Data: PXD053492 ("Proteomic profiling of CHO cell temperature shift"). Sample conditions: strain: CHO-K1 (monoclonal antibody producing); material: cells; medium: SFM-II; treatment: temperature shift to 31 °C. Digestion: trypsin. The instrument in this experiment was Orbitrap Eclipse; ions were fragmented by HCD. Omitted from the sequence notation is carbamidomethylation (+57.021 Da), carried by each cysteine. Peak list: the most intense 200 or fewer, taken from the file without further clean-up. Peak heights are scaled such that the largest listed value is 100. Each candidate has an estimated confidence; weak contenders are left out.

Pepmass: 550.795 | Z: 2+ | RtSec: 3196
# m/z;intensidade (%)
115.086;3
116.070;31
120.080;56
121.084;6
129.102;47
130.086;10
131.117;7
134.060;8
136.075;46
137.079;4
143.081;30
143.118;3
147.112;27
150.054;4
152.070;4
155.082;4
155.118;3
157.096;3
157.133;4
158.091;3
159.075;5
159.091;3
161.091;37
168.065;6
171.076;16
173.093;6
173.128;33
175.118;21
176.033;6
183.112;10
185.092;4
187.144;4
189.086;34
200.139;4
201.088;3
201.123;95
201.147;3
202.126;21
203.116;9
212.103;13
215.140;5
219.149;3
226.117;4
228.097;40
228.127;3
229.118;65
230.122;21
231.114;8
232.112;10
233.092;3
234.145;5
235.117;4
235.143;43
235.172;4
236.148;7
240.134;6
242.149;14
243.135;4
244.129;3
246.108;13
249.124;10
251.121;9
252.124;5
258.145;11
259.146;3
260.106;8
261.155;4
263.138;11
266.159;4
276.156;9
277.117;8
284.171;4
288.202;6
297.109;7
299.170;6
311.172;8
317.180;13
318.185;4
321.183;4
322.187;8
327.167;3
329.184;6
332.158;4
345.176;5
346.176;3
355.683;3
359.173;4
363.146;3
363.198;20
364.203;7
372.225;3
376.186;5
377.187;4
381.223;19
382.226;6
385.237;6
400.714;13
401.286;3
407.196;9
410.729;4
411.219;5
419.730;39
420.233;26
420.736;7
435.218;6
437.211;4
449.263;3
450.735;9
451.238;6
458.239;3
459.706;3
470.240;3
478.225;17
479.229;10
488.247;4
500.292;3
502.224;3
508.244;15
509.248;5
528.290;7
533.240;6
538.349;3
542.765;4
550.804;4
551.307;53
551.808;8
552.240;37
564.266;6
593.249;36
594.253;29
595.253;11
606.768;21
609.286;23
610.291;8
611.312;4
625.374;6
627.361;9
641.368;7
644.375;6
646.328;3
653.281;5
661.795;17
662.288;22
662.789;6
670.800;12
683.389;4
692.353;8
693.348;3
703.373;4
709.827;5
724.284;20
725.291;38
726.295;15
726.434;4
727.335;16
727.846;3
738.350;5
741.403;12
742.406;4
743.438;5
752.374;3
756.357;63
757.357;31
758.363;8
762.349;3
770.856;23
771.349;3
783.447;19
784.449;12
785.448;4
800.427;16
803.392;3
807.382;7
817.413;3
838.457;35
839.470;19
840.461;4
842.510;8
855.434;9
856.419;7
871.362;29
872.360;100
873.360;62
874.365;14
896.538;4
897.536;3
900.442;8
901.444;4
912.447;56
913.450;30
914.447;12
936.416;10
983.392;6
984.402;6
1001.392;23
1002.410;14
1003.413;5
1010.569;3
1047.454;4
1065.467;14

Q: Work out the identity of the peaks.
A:
mz,ion
120.080,immonium F
129.102,y1-H2O
136.075,immonium Y
235.143,a2
419.730,y7(2+)
838.457,y7
147.112,y1
420.233,y7(2+) 13C
381.223,y3
741.403,y6
263.138,b2
130.086,y1-NH3
627.361,y5
236.148,a2 13C
528.290,y4
420.736,y7(2+) 13C2
382.226,y3 13C
121.084,immonium F 13C
411.219,y7-NH3(2+)
742.406,y6 13C
284.171,y2
266.159,y2-H2O
137.079,immonium Y 13C
817.413,b7

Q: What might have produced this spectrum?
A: YVPNVFPHK, 99%
Probably mixed in: VEFMDDTSR (2+, m/z 550.24): y1 175.118, b2 229.118, y3 363.198, b3 376.186, y4 478.225, y5 593.249, y7 871.362